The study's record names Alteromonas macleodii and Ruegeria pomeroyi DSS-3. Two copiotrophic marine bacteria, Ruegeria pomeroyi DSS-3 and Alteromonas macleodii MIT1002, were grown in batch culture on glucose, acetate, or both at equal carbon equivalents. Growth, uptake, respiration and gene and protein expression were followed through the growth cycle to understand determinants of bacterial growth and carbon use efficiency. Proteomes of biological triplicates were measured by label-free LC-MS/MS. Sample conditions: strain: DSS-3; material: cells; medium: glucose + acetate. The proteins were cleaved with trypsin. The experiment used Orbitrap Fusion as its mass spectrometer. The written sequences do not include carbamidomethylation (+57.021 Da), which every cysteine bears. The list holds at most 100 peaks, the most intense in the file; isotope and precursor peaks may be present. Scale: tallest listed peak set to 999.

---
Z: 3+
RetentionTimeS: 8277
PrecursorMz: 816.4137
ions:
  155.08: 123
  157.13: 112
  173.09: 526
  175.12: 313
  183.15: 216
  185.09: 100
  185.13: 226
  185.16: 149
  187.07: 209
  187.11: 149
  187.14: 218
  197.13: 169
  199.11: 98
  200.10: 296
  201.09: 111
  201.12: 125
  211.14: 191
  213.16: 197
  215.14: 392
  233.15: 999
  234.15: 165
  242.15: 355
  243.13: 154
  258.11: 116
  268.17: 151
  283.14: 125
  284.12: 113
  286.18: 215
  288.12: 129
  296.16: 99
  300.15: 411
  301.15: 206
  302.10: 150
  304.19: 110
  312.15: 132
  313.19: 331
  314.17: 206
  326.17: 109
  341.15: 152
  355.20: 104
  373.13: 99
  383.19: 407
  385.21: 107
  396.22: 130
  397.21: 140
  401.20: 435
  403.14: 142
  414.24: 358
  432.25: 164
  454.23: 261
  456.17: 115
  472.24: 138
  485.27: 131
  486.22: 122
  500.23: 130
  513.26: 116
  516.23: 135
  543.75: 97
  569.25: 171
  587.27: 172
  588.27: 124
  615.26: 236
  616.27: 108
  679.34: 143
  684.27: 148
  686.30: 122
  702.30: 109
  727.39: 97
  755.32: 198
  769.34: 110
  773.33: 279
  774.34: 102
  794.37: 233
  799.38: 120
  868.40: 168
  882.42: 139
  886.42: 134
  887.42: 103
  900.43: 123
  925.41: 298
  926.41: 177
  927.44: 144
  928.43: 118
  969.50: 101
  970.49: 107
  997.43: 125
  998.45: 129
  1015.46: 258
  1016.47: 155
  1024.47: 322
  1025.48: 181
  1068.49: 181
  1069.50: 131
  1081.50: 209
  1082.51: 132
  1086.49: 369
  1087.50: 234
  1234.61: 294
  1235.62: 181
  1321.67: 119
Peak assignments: y1 175.12; y5 679.34; y6 794.37; y7 925.41; y8 1024.47; y10 1234.61; b2 213.16; b9 970.49; a2 185.16; y7+i 926.41; y8+i 1025.48; y10+i 1235.62
Proposed peptide: VLMLDEPTAGVSPIVMDELFDR (high)
Calculated mass: 2446.2124 Da; Share of listed intensity explained: 14%; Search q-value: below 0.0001; Organism: Ruegeria pomeroyi; Observed mass: 2446.219 Da
Likely also present: ADLTADDALEALQATL, charge 2, m/z 815.91; its peaks: b2 187.07; y2 233.15; b3 300.15; y3 304.19; b4 401.20; y4 432.25; b5 472.24; b6 587.27; b7 702.30; b8 773.33; b9 886.42; b10 1015.46; b11 1086.49